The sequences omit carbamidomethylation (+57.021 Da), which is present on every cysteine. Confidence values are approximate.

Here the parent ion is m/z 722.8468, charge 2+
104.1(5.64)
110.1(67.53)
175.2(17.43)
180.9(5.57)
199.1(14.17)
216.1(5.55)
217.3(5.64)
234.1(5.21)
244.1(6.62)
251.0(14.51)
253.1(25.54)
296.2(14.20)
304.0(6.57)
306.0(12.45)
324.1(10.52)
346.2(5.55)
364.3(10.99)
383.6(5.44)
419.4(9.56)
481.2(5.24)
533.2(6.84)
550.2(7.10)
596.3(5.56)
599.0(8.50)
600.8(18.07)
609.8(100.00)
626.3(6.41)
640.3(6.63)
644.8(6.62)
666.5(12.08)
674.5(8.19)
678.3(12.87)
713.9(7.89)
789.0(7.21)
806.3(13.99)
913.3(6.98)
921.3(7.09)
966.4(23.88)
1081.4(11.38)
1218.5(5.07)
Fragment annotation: 104.1 (M immonium); 110.1 (H immonium); 175.2 (y1+); 199.1 (a2+); 306.0 (y2+); 346.2 (b3-H2O+); 364.3 (b3+); 419.4 (y3+); 533.2 (y4-NH3+); 550.2 (y4+); 600.8 (y9-H2O++); 609.8 (y9++); 666.5 (y10++); 678.3 (y5+); 713.9 (prec-H2O++); 806.3 (y6+); 966.4 (y7+); 1081.4 (y8+); 1218.5 (y9+)
Candidate sequences: {"LLHDCQQMLMR": "99%"}
Modified residues: only the fixed ones | Formula: C59H101N19O17S3 | Matched intensity: 68% | Bond coverage: 10 of 10

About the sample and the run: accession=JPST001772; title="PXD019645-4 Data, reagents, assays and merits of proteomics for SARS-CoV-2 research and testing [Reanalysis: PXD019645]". The peptides come from proteins digested with trypsin. The measurements were made on Orbitrap Fusion Lumos. Fragment m/z values are accurate only to about 0.5.